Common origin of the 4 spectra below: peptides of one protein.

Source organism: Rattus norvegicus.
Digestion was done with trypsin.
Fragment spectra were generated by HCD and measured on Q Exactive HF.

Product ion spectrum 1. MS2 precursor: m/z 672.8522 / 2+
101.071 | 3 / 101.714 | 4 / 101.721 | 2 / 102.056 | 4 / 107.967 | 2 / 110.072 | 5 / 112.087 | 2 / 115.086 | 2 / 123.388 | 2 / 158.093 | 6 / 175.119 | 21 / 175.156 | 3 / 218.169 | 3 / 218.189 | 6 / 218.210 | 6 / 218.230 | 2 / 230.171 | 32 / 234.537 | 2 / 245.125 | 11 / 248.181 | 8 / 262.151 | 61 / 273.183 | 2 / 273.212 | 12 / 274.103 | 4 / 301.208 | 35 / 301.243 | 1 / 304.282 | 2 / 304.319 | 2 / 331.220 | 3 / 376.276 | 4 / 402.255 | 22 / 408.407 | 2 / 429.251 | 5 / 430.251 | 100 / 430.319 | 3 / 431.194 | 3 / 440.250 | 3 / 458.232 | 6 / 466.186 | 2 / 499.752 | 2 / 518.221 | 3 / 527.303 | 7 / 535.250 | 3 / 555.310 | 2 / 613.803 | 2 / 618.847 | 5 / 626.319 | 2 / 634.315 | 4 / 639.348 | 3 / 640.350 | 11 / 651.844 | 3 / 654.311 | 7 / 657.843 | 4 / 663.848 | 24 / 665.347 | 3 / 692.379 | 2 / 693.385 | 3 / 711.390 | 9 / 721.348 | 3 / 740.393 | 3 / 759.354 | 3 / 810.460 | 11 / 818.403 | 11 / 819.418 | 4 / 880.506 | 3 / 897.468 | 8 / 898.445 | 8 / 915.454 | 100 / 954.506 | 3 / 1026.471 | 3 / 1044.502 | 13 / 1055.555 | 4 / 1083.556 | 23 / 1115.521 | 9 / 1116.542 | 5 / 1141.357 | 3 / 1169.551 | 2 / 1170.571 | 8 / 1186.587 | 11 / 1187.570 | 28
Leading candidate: (tmt)-AEPPSVSGESR
Probability: 99%
Not ruled out: none
Identified fragments: 102.056 = E immonium; 112.087 = R-NH3 immonium; 158.093 = y1-NH3; 175.119 = y1; 230.171 = tag ion; 245.125 = y2-NH3; 262.151 = y2; 273.212 = a1; 274.103 = internal SGE; 301.208 = b1; 402.255 = a2; 430.251 = b2; 431.194 = y4-NH3; 458.232 = y9++; 518.221 = y5-NH3; 527.303 = b3; 535.250 = y5; 634.315 = y6; 663.848 = parent-H2O++; 693.385 = b5-H2O; 711.390 = b5; 721.348 = y7; 810.460 = b6; 818.403 = y8; 915.454 = y9; 954.506 = b8; 1044.502 = y10; 1055.555 = a9; 1083.556 = b9

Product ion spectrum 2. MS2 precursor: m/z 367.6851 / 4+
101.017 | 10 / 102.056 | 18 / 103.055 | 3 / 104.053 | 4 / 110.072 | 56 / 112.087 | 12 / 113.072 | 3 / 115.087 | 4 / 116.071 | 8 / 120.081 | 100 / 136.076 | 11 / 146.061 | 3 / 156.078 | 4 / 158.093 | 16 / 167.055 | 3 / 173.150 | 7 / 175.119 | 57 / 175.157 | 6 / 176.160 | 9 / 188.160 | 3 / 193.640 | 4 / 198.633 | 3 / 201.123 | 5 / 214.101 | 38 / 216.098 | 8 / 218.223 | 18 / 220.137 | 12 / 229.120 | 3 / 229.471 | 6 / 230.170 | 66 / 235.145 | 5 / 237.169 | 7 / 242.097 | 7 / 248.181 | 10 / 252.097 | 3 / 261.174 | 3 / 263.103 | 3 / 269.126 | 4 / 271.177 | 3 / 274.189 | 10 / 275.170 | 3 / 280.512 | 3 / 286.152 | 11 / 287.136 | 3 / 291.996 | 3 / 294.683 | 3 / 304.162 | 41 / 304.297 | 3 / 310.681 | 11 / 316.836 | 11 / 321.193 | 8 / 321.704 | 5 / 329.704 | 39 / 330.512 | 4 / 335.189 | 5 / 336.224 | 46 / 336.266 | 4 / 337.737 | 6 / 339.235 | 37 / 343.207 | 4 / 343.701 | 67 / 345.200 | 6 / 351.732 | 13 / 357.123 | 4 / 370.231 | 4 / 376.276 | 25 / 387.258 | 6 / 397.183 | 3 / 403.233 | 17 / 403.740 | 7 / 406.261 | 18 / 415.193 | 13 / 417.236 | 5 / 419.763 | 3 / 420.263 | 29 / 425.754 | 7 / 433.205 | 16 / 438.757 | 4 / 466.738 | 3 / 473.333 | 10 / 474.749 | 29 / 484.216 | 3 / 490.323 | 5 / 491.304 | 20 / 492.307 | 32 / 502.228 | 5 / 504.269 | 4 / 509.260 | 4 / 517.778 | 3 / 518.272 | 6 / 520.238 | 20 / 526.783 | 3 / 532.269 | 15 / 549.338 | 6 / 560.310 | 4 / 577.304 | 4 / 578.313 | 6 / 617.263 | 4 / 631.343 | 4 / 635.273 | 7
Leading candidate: (tmt)-RYHFDSEER
Probability: 99%
Not ruled out: none
Identified fragments: 102.056 = E immonium; 110.072 = H immonium; 112.087 = R-NH3 immonium; 120.081 = F immonium; 136.076 = Y immonium; 158.093 = y1-NH3; 175.119 = y1; 193.640 = b1++; 229.471 = b3+++; 230.170 = tag ion; 263.103 = internal FD; 275.170 = b2++; 286.152 = y2-H2O; 287.136 = y2-NH3; 304.162 = y2; 316.836 = b5+++; 335.189 = b3-NH3++; 343.701 = b3++; 415.193 = y3-H2O; 417.236 = b4++; 433.205 = y3; 474.749 = b5++; 502.228 = y4-H2O; 509.260 = b6-H2O++; 520.238 = y4; 549.338 = b2

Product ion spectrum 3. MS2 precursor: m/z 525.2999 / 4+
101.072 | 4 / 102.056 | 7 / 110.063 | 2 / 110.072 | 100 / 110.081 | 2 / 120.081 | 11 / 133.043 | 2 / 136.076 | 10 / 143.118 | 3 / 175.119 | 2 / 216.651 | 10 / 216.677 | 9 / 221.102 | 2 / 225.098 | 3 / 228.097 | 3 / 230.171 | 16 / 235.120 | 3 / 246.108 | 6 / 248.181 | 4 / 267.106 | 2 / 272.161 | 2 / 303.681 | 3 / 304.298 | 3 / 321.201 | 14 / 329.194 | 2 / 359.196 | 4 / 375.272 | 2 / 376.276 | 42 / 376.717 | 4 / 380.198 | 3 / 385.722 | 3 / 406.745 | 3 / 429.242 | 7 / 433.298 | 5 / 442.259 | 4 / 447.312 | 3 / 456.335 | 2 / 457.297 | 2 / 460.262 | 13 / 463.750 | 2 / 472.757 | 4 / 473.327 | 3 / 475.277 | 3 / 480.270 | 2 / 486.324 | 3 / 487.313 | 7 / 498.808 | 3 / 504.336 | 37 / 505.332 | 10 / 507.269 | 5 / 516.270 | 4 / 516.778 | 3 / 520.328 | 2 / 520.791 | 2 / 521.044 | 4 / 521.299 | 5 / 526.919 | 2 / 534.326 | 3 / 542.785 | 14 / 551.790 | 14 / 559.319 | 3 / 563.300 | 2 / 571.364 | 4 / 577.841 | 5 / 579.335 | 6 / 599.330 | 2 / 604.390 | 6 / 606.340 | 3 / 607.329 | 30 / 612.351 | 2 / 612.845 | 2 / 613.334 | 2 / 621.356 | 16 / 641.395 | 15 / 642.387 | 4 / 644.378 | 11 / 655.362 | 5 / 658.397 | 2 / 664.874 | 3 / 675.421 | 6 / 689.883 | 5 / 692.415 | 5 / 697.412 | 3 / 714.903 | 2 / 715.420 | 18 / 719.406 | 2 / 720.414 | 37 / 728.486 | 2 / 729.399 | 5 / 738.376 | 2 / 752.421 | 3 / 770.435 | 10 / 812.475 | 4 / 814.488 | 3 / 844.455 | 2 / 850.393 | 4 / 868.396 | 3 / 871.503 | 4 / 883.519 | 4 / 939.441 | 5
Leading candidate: (tmt)-ETFLHSSALIEHQK(tmt)
Probability: 99%
Not ruled out: none
Identified fragments: 101.072 = Q immonium; 102.056 = E immonium; 110.072 = H immonium; 120.081 = F immonium; 225.098 = internal HS; 228.097 = internal SSA-H2O; 230.171 = tag ion; 246.108 = internal SSA; 267.106 = internal EH; 272.161 = internal SAL; 321.201 = y3++; 359.196 = internal SSAL; 376.276 = y1; 376.717 = y4-H2O++; 385.722 = y4++; 429.242 = b5++; 442.259 = y5++; 460.262 = b2; 463.750 = b6-H2O++; 472.757 = b6++; 486.324 = y2-H2O; 487.313 = y2-NH3; 498.808 = y6++; 504.336 = y2; 507.269 = b7-H2O++; 516.270 = b7++; 520.791 = parent-H2O++++; 521.044 = parent-NH3++++; 521.299 = parent-NH3++++ iso1; 534.326 = y7++; 542.785 = b8-H2O++; 551.790 = b8++; 577.841 = y8++; 579.335 = a3; 599.330 = b9-H2O++; 607.329 = b3; 612.351 = y9-H2O++; 612.845 = y9-NH3++; 621.356 = y9++; 641.395 = y3; 664.874 = b10++; 689.883 = y10++; 692.415 = a4; 720.414 = b4; 729.399 = b11++; 752.421 = y4-H2O; 770.435 = y4; 883.519 = y5

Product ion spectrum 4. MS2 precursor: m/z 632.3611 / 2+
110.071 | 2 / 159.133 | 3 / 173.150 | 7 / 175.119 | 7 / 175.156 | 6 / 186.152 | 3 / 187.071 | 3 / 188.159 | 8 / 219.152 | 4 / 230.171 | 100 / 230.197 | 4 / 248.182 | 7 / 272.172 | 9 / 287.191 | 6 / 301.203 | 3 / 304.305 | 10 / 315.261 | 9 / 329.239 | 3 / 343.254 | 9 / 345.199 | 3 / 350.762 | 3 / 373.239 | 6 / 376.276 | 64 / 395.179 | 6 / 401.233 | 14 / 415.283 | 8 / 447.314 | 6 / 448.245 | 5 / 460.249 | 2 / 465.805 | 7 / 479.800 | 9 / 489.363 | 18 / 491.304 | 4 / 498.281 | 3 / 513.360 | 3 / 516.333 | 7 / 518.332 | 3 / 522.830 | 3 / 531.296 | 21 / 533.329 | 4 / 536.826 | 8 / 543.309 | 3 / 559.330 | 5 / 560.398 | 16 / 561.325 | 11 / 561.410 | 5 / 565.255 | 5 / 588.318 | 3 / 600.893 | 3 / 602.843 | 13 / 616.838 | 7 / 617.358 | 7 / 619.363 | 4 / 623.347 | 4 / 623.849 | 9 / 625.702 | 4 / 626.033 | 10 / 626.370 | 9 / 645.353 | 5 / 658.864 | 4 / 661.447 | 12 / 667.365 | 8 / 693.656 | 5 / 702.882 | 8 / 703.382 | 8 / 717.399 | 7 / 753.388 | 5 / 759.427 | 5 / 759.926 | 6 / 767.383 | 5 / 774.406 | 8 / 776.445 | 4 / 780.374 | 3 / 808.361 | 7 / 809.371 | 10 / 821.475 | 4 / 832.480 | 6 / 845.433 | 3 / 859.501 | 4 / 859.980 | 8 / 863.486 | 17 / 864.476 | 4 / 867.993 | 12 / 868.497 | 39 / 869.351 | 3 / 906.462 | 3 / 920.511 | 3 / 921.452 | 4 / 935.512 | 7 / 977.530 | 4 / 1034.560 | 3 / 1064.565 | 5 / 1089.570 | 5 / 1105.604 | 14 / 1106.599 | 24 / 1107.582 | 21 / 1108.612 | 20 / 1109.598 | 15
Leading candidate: (tmt)-GNPFENK(tmt)
Probability: 95%
Not ruled out: none
Identified fragments: 230.171 = tag ion; 287.191 = b1; 373.239 = a2; 376.276 = y1; 401.233 = b2; 498.281 = b3; 617.358 = a4; 619.363 = y3; 623.347 = parent-H2O++; 623.849 = parent-NH3++; 645.353 = b4; 774.406 = b5; 863.486 = y5; 977.530 = y6

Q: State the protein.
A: Paternally-expressed gene 3 protein (Peg3, A0A8I5Y6D0).